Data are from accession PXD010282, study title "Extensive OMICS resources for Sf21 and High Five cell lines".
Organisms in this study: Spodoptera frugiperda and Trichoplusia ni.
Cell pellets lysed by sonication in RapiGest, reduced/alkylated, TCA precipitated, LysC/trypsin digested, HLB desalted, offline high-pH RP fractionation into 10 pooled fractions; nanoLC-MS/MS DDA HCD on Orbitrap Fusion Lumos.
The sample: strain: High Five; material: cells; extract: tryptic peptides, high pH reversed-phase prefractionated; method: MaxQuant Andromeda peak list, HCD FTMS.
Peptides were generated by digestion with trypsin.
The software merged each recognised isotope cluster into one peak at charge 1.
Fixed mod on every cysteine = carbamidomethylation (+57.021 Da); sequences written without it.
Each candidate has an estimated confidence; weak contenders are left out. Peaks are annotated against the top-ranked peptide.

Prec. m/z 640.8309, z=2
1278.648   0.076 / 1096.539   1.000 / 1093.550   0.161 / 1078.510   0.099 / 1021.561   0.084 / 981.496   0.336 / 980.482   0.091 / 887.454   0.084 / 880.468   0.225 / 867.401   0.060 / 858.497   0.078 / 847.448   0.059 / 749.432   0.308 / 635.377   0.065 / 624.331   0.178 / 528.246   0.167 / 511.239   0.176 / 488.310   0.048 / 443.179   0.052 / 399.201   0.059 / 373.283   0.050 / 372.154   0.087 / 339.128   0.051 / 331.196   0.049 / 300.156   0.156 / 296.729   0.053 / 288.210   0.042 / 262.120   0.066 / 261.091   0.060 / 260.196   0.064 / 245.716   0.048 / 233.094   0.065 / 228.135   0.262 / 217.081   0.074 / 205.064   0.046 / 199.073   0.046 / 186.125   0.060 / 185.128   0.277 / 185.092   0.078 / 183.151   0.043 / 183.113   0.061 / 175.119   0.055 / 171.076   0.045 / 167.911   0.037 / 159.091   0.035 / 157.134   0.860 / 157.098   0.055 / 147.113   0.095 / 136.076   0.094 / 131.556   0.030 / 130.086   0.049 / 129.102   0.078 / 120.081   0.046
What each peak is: y1 at 147.113, y2 at 260.196, y3 at 373.283, y4 at 488.310, y5 at 635.377, y6 at 749.432, y7 at 880.468, y8 at 981.496, y9 at 1096.539, b2 at 185.128, b3 at 300.156, y1-H2O at 129.102, y1-NH3 at 130.086, y9-H2O at 1078.510, a2 at 157.134, int. DT-H2O at 199.073, int. DT at 217.081, int. TM at 233.094, int. NF at 262.120, imm. F at 120.081
Interpretation: ALDTMNFDILK
Match confidence: 99%
Monoisotopic mass: 1279.6482 Da
Precursor error: -0.8 ppm
Intensity explained: 61%
Bonds covered: 9 of 10
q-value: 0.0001
Protein match: Polyadenylate-binding protein (LOC113496349, A0A7E5VT50)
Species: Trichoplusia ni
Order not fixed by the main ion series: A1-L2